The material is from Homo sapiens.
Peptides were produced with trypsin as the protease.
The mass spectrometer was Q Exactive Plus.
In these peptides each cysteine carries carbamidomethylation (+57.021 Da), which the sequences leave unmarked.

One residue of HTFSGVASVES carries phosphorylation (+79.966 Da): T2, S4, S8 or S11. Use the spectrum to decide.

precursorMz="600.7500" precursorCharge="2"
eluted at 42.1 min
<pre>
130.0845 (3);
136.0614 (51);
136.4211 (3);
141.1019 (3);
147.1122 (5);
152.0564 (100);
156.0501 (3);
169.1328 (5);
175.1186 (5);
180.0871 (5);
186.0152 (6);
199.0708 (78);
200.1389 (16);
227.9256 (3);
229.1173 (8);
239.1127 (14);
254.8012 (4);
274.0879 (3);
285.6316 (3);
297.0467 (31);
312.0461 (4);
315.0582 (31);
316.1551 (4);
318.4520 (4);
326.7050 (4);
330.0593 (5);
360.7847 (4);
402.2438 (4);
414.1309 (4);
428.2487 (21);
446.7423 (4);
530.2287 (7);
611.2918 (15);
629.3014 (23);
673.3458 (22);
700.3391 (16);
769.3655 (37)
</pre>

Evidence: y1 at 186.0152 and y2 at 315.0582. Fits S11. Does not fit S8. The assignment to S11 agrees with y2 at 315.0582, b6 at 629.3014 and b7 at 700.3391, while the assignment to S4 does not. The ion evidence from y2 at 315.0582, b6 at 629.3014 and b7 at 700.3391 matches a modified S11 and not a modification on T2. With the modification at S11, the peptide reads HTFSGVASVES[Phospho].

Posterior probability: 99%
Fragment ions: 186.02 (y1), 315.06 (y2), 239.11 (b2), 530.23 (b5), 629.30 (b6), 700.34 (b7), 297.05 (y2-H2O), 611.29 (b6-H2O), 769.37 (b8-H2O)